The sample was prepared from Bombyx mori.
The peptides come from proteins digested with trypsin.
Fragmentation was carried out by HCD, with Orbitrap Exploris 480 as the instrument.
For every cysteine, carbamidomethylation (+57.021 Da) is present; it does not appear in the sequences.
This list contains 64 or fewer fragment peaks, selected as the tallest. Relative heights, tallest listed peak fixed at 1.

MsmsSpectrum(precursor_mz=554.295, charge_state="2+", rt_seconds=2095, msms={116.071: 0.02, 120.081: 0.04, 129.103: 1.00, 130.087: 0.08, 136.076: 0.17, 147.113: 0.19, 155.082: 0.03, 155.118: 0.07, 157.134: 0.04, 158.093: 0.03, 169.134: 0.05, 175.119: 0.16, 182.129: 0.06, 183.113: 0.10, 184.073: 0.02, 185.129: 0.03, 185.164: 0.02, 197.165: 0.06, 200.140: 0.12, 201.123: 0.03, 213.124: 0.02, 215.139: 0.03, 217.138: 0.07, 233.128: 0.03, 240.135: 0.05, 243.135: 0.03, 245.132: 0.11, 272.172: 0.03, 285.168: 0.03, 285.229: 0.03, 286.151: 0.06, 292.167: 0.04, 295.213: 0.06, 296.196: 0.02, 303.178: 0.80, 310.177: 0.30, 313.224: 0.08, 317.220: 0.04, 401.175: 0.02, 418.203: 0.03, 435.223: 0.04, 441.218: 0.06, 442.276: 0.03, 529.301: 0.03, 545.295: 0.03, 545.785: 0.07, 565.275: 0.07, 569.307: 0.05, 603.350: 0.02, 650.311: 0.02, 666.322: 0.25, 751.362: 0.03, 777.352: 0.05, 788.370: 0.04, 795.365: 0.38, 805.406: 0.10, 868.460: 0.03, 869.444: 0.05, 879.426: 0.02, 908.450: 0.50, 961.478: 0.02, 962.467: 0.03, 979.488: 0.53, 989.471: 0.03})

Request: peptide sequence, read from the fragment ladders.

With m/z 554.295 and charge 2+, the precursor has a neutral mass of 1106.575 Da.

Here is the y series, read from the C-terminus and starting from water plus a proton (19.018):
y1 175.119: +156.101 = R
y2 303.178: +128.059 = Q
y3 418.203: +115.025 = D
y4 565.275: +147.072 = F
y5 666.322: +101.047 = T
y6 795.365: +129.043 = E
y7 908.450: +113.085 = L/I
y8 979.488: +71.038 = A
Whole peptide (MH+) minus the last y ion: 128.09 = K

b ions: N-terminus first, starting mass one proton (1.007):
b2 200.140: +199.133 = possibly A + K (order not shown)
b3 313.224: +113.084 = L/I
b 805.406: +492.182 = a gap that this step does not resolve
Going from the last b ion to the whole peptide (MH+ minus water): 284.17 = possibly Q + R (order not shown)

The peptide assignment is KAIETFDQR, for which the calculated mass is 1106.572 Da. Telling L from I takes more than these masses.

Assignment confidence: 99%
Labelled peaks: 120.081 [immonium F] | 157.134 [int. AI-CO] | 158.093 [y1-NH3] | 175.119 [y1] | 182.129 [b2-H2O] | 183.113 [b2-NH3] | 185.129 [int. AI] | 200.140 [b2] | 213.124 [b4-NH3(2+)] | 215.139 [int. IE-CO] | 243.135 [int. IE] | 285.168 [y2-H2O] | 285.229 [a3] | 286.151 [y2-NH3] | 295.213 [b3-H2O] | 296.196 [b3-NH3] | 303.178 [y2] | 313.224 [b3] | 401.175 [y3-NH3] | 418.203 [y3] | 545.785 [prec-NH3(2+)] | 565.275 [y4] | 666.322 [y5] | 777.352 [y6-H2O] | 795.365 [y6] | 805.406 [b7] | 908.450 [y7] | 961.478 [y8-H2O] | 962.467 [y8-NH3] | 979.488 [y8]